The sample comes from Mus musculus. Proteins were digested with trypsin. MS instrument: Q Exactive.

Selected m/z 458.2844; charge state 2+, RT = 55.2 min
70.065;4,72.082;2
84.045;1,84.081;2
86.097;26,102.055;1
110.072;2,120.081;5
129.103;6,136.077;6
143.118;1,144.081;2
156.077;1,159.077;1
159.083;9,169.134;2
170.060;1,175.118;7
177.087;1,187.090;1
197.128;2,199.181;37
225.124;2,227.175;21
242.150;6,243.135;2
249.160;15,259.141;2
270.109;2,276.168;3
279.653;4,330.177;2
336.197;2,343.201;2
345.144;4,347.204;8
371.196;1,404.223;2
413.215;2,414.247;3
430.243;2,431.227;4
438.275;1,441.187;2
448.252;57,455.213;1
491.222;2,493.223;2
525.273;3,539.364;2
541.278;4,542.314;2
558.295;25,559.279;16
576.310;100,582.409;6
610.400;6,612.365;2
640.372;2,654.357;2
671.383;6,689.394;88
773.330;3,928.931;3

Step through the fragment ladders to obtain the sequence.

The precursor's neutral mass is 914.554 Da, given m/z 458.2844 and charge 2+.

y series (read from the C-terminus; start 19.018, water plus a proton):
y1 175.118: +156.100 = R
y2 276.168: +101.050 = T
y3 347.204: +71.036 = A
y4 448.252: +101.048 = T
y5 576.310: +128.058 = Q
y6 689.394: +113.084 = L/I
From the final y ion to the whole peptide (MH+): 226.17 = a mass that would fit L/I + L/I

Together the steps give [226.17]LQTATR, with each open stretch written as its mass. L = Leu or Ile.

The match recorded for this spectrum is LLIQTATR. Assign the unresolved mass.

226.17 = LL (calculated 226.168)
Peptide mass: 914.555 Da (calculated).

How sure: near certain
Peak labels: imm. Q-17 = 84.045; imm. L/I = 86.097; y1 = 175.118; a2 = 199.181; b2 = 227.175; internal IQ = 242.150; y2-17 = 259.141; y2 = 276.168; y5-18(2+) = 279.653; y3-17 = 330.177; y6-18(2+) = 336.197; y3 = 347.204; y4-18 = 430.243; y4-17 = 431.227; y4 = 448.252; y5-18 = 558.295; y5-17 = 559.279; y5 = 576.310; y6-18 = 671.383; y6 = 689.394